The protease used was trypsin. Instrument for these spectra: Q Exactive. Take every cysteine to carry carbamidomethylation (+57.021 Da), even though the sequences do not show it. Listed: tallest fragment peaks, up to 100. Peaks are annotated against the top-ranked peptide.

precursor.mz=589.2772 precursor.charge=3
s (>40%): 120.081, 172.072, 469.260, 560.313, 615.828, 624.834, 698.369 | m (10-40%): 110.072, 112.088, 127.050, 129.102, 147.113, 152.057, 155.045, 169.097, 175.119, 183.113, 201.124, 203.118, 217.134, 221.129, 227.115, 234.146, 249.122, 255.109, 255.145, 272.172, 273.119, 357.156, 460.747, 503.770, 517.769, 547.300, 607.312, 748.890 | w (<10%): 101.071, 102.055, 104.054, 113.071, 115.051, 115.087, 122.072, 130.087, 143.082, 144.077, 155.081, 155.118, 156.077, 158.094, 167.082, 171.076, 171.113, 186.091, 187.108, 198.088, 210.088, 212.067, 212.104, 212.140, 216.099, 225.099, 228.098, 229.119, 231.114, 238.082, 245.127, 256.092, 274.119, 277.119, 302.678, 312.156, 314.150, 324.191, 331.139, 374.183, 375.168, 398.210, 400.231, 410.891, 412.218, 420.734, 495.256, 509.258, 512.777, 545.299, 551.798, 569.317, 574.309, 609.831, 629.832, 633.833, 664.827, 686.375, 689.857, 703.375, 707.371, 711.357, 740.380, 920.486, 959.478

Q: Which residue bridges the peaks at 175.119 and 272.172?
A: Gap: 97.053 | Match: proline (P) | Residue mass: 97.053

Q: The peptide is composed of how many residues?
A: Residue count: 14.

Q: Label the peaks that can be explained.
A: 175.119 -> y_1, 272.172 -> y_2, 400.231 -> y_3, 547.300 -> y_4, 420.734 -> y_6²⁺, 469.260 -> y_7²⁺, 172.072 -> b_2, 273.119 -> b_3, 158.094 -> y_1-NH3, 255.145 -> y_2-NH3, 686.375 -> y_5-NH3, 412.218 -> y_6-NH3²⁺, 920.486 -> y_7-NH3, 460.747 -> y_7-NH3²⁺, 503.770 -> y_8-H3PO4²⁺, 560.313 -> y_9-H3PO4²⁺, 624.834 -> y_10-H3PO4²⁺, 698.369 -> y_11-H3PO4²⁺, 748.890 -> y_12-H3PO4²⁺, 155.045 -> b_2-NH3, 255.109 -> b_3-H2O, 256.092 -> b_3-NH3, 144.077 -> a_2, 245.127 -> a_3, 198.088 -> internal NT-H2O, 216.099 -> internal NT, 221.129 -> internal TF-CO, 231.114 -> internal TF-H2O, 249.122 -> internal TF, 277.119 -> internal FE, 101.071 -> Q immonium, 102.055 -> E immonium, 110.072 -> H immonium, 112.088 -> R-NH3 immonium, 120.081 -> F immonium

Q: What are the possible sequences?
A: GNTFEIS(+79.97)PHRFQPR
Estimated confidence: 99%

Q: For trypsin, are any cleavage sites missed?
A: Number missed: 1, directly after R10.

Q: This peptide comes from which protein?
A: Mannan polymerase II complex ANP1 subunit (NCU08024, Q7SAL7), residues 28 to 41.